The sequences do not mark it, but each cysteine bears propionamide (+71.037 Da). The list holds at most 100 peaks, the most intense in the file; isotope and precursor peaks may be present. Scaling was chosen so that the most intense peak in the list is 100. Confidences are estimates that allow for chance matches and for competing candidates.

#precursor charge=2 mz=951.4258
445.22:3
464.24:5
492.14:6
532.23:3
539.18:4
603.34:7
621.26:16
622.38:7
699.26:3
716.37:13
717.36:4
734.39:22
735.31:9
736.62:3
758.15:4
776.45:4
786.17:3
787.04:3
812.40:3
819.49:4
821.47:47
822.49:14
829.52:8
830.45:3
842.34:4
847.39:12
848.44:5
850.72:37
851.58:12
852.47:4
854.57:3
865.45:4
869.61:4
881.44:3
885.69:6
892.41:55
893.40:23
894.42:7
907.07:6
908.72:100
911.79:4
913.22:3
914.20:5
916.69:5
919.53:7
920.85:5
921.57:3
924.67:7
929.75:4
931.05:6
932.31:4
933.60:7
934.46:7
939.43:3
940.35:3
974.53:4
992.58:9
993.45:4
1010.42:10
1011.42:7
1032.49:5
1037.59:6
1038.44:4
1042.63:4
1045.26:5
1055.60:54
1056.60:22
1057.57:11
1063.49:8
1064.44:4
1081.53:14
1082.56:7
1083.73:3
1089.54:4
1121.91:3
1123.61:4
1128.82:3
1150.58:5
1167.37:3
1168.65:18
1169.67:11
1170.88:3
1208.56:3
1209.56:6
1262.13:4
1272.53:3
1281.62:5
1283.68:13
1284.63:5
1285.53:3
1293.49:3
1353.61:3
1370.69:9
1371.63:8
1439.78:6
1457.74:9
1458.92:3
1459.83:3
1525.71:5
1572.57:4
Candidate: LSEDSSDLYASLEDMAR (confidence 99%)
Modifications: none; Molecular formula: C78H124N20O33S; Calculated monoisotopic mass: 1900.8360 Da; Share of listed intensity explained: 53%; Neutral mass: 1900.837 Da; Order taken from the database: L1-D4, S11-L12, E13-D14, M15-R17
Explained peaks:
mz,ion
892.41,y8
1055.60,y9
821.47,y7
893.40,y8 M+1
1056.60,y9 M+1
734.39,b7 or y6
1168.65,y10
621.26,y5
822.49,y7 M+1
1081.53,b10
716.37,b7-H2O or y6-H2O
1283.68,y11
847.39,b8
1169.67,y10 M+1
1010.42,b9
1370.69,y12
1457.74,y13
992.58,b9-H2O
829.52,b8-H2O
1063.49,b10-H2O
1371.63,y12 M+1
1082.56,b10 M+1
603.34,y5-H2O
622.38,y5 M+1
1011.42,b9 M+1
1037.59,y9-H2O
1439.78,y13-H2O
1525.71,b14
848.44,b8 M+1
1281.62,b12
1284.63,y11 M+1
1064.44,b10-H2O M+1
993.45,b9-H2O M+1
830.45,b8-H2O M+1
1458.92,y13 M+1
532.23,b5
445.22,b4

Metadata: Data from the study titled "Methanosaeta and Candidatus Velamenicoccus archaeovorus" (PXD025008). Sample details: run type: fraction series; organism: Methanosaeta and Candidatus Velamenicoccus archaeovorus (enrichment culture); material: cells; medium: methanogenic medium with limonene as carbon source; fraction: gel slice 01. The protease used was trypsin. The measurements used LTQ Orbitrap Velos as the mass spectrometer and CID for fragmentation. The fragment scans are low resolution (about ±0.5 m/z).